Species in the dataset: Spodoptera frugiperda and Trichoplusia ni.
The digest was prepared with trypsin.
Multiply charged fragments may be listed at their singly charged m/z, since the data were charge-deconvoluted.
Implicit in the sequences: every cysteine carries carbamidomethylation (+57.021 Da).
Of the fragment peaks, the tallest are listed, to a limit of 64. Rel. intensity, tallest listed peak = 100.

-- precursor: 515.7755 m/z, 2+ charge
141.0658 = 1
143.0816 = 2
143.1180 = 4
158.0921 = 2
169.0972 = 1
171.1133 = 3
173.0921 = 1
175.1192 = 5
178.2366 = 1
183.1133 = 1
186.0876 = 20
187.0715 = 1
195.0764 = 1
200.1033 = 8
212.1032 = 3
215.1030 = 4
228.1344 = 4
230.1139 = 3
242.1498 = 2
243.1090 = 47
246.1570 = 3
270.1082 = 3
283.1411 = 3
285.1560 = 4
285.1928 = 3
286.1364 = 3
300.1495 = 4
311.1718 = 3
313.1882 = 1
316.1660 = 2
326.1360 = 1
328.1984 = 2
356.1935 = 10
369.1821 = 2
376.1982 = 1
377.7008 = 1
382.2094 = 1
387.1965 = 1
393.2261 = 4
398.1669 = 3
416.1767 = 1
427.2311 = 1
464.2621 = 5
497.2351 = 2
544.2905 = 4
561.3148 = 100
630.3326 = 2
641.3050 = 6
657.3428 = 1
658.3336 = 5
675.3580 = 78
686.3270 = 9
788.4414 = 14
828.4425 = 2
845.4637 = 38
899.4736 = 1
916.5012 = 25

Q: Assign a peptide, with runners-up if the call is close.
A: [Carbamyl]-AAGLNPAFAR
Certainty: 0.90
Alternatives: -

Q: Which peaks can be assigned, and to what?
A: 175.1192: y1 | 246.1570: y2 | 393.2261: y3 | 464.2621: y4 | 561.3148: y5 | 675.3580: y6 | 788.4414: y7 | 845.4637: y8 | 916.5012: y9 | 186.0876: b2 | 243.1090: b3 | 356.1935: b4 | 376.1982: y3-NH3 | 544.2905: y5-NH3 | 658.3336: y6-NH3 | 828.4425: y8-NH3 | 899.4736: y9-NH3 | 158.0921: a2 | 328.1984: a4 | 143.1180: internal-GL-CO | 169.0972: internal-PA | 171.1133: internal-GL | 212.1032: internal-NP | 228.1344: internal-LN | 242.1498: internal-AGL | 283.1411: internal-NPA | 285.1560: internal-GLN | 316.1660: internal-PAF | 382.2094: internal-GLNP

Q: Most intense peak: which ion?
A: The ion y5 gives the peak at m/z 561.3148; it corresponds to the last 5 residues (PAFAR), charge 1+.